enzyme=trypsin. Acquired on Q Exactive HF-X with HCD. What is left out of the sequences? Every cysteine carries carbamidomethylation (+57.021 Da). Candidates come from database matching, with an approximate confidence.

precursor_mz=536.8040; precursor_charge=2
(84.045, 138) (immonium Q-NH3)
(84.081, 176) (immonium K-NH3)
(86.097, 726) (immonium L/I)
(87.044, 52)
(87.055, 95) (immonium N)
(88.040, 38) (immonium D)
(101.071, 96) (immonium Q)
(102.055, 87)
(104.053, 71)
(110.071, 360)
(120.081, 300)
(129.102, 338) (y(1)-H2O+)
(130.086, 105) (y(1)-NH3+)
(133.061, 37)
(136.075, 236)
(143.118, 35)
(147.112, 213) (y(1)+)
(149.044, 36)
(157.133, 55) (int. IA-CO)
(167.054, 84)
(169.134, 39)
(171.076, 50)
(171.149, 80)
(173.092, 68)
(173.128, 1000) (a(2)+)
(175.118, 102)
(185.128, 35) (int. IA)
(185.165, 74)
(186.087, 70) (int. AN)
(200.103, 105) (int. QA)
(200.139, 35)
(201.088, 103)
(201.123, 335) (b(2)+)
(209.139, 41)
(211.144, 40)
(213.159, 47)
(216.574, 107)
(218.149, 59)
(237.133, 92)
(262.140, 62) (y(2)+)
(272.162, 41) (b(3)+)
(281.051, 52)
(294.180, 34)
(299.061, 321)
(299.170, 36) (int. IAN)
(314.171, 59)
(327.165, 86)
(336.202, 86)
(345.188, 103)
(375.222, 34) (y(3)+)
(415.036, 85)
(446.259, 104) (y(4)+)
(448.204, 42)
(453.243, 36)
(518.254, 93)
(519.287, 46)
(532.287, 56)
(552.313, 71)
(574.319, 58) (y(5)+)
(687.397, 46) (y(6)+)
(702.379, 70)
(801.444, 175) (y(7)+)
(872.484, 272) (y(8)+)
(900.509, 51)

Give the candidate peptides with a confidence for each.
SIANLQALDK 99%

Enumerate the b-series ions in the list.
b2 and b3.

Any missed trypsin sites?
No missed sites.

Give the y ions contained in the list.
y1, y2, y3, y4, y5, y6, y7 and y8.

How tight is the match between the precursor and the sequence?
A theoretical m/z of 536.8035 puts the error at +1.0 ppm.